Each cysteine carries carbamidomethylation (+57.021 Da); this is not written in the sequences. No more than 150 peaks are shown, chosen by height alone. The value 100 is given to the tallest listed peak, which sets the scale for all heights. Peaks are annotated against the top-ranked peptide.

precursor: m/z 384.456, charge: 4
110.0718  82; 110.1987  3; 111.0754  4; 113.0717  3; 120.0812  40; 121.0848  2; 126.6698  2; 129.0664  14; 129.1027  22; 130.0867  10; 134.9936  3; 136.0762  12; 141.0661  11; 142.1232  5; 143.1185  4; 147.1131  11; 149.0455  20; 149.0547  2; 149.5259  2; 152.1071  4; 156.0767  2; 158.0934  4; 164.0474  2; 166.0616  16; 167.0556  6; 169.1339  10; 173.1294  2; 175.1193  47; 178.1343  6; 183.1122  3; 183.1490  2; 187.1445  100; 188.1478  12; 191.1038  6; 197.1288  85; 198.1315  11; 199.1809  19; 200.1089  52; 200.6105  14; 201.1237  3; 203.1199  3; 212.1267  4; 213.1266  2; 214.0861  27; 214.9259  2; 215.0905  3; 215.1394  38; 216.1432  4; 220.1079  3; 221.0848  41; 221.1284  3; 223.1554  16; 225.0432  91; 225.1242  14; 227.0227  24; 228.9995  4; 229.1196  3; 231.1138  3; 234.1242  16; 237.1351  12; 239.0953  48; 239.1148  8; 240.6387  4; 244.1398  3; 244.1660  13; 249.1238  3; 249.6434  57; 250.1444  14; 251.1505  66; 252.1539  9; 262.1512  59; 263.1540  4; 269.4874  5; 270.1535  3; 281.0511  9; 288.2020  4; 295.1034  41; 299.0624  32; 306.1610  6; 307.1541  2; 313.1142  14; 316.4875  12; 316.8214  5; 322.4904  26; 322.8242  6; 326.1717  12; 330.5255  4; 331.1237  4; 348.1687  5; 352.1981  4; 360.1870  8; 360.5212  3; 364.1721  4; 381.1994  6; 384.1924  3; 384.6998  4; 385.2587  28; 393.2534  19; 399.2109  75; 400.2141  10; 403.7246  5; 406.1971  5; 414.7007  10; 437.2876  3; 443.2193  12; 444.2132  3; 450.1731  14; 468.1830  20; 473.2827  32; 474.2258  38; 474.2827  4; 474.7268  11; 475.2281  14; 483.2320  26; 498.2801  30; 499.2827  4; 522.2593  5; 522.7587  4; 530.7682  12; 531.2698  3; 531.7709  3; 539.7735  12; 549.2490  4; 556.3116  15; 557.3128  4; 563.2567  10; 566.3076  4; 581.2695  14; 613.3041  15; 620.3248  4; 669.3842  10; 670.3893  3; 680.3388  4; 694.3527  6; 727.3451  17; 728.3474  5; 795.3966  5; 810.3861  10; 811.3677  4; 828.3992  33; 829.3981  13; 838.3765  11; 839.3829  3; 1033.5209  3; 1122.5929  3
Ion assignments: y1 +R at 175.1193, y2 +S at 262.1512, y3 +H at 399.2109, y3^2+ at 200.1089, y4 +V at 498.2801, y4^2+ at 249.6434, y5 +D at 613.3041, y5^2+ at 307.1541, y6 +N at 727.3451, y7 +T at 828.3992, y7^2+ at 414.7007, y8^2+ +H at 483.2320, y8^3+ at 322.4904, y9^2+ +L at 539.7735, y9^3+ at 360.1870, y1-17 at 158.0934, y2-18 at 244.1398, y3-18 at 381.1994, y3-18^2+ at 191.1038, y4-18^2+ at 240.6387, y7-18 at 810.3861, y7-17 at 811.3677, y8-18^2+ at 474.2258, y9-18^2+ at 530.7682, b2-18 at 225.1242, b3-18 at 326.1717, a2 at 215.1394, int TND-18 at 313.1142, int TND at 331.1237, int LHT at 352.1981, int HTND at 468.1830, immonium H at 110.0718, immonium H M+1 at 111.0754, y3^2+ M+1 at 200.6105, a2 M+1 at 216.1432, y4^2+ M+1 at 250.1444, y2 M+1 at 263.1540, y8^3+ M+1 at 322.8242, y9^3+ M+1 at 360.5212, y3 M+1 at 400.2141, y8-18^2+ M+1 at 474.7268, y4 M+1 at 499.2827, y9-18^2+ M+1 at 531.2698, y9-18^2+ M+2 at 531.7709, y6 M+1 at 728.3474, y7 M+1 at 829.3981
What it could be:
  ELTILHTNDVHSR, 99%
Mods: none | Molecular formula: C65H107N21O22 | Monoisotopic mass: 1533.7900 Da | Explained intensity: 41% | Order taken from the database: E1-I4

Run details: Organism(s): Homo sapiens. Tandem mass spectra were obtained by HCD.